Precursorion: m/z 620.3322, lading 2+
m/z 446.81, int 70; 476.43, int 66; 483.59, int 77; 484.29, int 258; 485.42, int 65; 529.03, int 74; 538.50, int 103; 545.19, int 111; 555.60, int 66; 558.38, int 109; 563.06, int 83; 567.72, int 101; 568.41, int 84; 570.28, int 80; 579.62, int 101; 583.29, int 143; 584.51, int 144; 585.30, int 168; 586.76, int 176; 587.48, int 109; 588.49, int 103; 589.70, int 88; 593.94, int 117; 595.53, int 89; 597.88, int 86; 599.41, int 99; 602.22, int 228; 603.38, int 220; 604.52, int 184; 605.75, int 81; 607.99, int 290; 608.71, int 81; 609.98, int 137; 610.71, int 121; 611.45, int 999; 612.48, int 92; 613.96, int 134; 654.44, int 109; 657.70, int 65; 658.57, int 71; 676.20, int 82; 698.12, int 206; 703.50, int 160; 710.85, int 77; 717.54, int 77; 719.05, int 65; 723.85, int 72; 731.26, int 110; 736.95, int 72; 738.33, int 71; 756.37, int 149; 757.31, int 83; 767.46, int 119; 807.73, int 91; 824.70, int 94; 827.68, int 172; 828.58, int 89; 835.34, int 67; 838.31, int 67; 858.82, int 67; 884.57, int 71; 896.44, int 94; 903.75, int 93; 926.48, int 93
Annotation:
y4+: 484.29
y5+ +V: 583.29
y6+ +A: 654.44
y7+ +L: 767.46
y8+ +E: 896.44
b7+: 756.37
b5-H2O+: 568.41
b7-H2O+: 738.33
parent-H2O++: 611.45
y4+ isotope: 485.42
b7+ isotope: 757.31
Hits:
1. LTEELAVANNR[+10.0083]	0.99
Mods: a heavy SILAC label on R11
Monoisotopic mass: 1238.6494 Da
Precursor error: +0.3 ppm
Share of listed intensity explained: 27%
Protein: Protein RUFY3 (Rufy3, Q9D394)
Protein positions: 295-305
Protein's organism: Mus musculus
Order taken from the database: L1-E3, A8-R11

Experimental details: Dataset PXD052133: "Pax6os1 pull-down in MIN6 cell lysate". The sample was obtained from Mus musculus. RNA pull-down to identify proteins binding the lncRNA Pax6os1 in the mouse insulinoma beta cell line MIN6. In vitro transcribed aptamer-tagged Pax6os1 or a control Slc16a1 3' UTR RNA was incubated with heavy or light SILAC-labelled MIN6 lysates respectively, and the eluates were mixed and analysed in two replicate sets. Recorded for this sample: strain: MIN6; material: cell lysate; treatment: RNA pull-down; bait: Pax6os1 (heavy) mixed with Slc16a1 3' UTR control (light). Digestion of the proteins employed trypsin. Instrument and fragmentation method: Orbitrap Fusion, CID. MS2 resolution: low (0.5 m/z tolerance).